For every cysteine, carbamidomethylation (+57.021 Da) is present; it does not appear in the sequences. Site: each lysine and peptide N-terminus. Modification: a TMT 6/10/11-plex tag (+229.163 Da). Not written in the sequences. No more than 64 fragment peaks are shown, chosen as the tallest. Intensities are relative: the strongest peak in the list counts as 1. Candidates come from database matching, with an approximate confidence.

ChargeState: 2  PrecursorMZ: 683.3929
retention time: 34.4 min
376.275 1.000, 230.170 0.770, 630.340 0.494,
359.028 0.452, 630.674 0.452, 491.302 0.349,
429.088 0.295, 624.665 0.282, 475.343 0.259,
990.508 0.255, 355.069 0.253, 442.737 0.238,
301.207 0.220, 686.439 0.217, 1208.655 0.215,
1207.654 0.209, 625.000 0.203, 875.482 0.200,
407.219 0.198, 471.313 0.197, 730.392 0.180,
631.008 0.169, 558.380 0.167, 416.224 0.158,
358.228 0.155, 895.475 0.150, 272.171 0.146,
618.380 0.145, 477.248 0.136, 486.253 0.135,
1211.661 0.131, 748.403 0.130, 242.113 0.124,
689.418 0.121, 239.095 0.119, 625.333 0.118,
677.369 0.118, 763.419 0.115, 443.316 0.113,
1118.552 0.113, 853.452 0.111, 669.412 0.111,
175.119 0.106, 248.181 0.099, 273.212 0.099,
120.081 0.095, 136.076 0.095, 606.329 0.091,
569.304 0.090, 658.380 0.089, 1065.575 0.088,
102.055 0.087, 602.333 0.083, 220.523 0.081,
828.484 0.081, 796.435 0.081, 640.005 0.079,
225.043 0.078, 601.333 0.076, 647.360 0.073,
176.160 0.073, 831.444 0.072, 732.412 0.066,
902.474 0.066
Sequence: AGLFAADDK (prob. 0.99)
Mods: only the fixed ones | Formula: C56[13C]8H102N12[15N]2O18 | Monoisotopic mass: 1364.7706 Da | Precursor mass error: +0.5 ppm | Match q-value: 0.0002 | Source protein: 3-isopropylmalate dehydratase large subunit (leuC, A0A6P1ZH56) | Position in protein: 225-233 | Protein's organism: Oceanidesulfovibrio marinus | Order taken from the database: none
Labelled peaks:
| m/z | ion |
|---|---|
| 120.081 | imm(F) |
| 230.170 | intact tag |
| 273.212 | a1+ |
| 301.207 | b1+ |
| 358.228 | b2+ |
| 376.275 | y1+ |
| 443.316 | a3+ |
| 471.313 | b3+ |
| 491.302 | y2+ |
| 606.329 | y3+ |
| 618.380 | b4+ |
| 677.369 | y4+ |
| 689.418 | b5+ |
| 730.392 | y5-H2O+ |
| 748.403 | y5+ |
| 875.482 | b7+ |
| 895.475 | y6+ |
| 990.508 | b8+ |
| 1065.575 | y8+ |

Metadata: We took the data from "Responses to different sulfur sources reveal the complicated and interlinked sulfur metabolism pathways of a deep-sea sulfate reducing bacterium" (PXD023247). The sample is from Oceanidesulfovibrio marinus. Recorded for this sample: run type: fraction series; strain: CS1; material: cells. Proteins were cut into peptides with trypsin. The spectra come from Q Exactive Plus, and fragmentation was by HCD.